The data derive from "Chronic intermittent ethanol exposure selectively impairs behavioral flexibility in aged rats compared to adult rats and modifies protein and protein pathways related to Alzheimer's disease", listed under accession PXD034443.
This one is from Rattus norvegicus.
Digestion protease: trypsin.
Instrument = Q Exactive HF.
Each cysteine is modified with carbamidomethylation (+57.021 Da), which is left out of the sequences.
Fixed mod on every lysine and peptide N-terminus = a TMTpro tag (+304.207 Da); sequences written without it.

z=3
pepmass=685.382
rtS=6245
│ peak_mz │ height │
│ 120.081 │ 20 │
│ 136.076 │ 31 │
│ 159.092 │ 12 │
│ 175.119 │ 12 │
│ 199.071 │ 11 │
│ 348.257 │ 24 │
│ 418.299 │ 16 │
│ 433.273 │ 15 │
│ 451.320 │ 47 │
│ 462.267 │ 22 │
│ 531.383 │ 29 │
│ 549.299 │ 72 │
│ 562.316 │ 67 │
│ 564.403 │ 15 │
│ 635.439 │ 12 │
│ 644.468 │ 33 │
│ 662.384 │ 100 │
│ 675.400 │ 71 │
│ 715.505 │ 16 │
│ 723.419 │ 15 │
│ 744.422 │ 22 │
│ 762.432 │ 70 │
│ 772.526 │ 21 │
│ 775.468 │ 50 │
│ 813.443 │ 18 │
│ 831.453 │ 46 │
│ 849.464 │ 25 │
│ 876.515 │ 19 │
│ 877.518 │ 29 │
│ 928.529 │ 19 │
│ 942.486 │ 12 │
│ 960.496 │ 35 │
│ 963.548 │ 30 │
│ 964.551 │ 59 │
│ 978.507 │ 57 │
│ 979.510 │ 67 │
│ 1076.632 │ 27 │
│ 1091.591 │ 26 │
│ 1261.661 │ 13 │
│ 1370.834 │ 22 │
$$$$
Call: QELSSELSTLLSSLSR (0.99)
Modified residues: only the fixed ones
Formula: C81[13C]7H153N21[15N]2O32
Calculated mass: 2053.1228 Da
Cleavages seen: 13 of 15
Stretches of unproven order: S13-S15
Peak assignments: 175.119 (y(1)) | 433.273 (b(1)) | 462.267 (y(4)) | 549.299 (y(5)) | 562.316 (b(2)) | 662.384 (y(6)) | 675.400 (b(3)) | 744.422 (b(4)-H2O) | 762.432 (b(4)) | 775.468 (y(7)) | 831.453 (b(5)-H2O) | 849.464 (b(5)) | 876.515 (y(8)) | 960.496 (b(6)-H2O) | 963.548 (y(9)) | 978.507 (b(6)) | 979.510 (b(6) M+1) | 1076.632 (y(10)) | 1091.591 (b(7)) | 1261.661 (b(9)-H2O)
Probable second peptide in the scan: LLLAGYDDFNCNVWDALK [z=4] - 451.320 (y(1)) | 531.383 (b(2)) | 564.403 (y(2)) | 635.439 (y(3)) | 644.468 (b(3)) | 715.505 (b(4)) | 772.526 (b(5))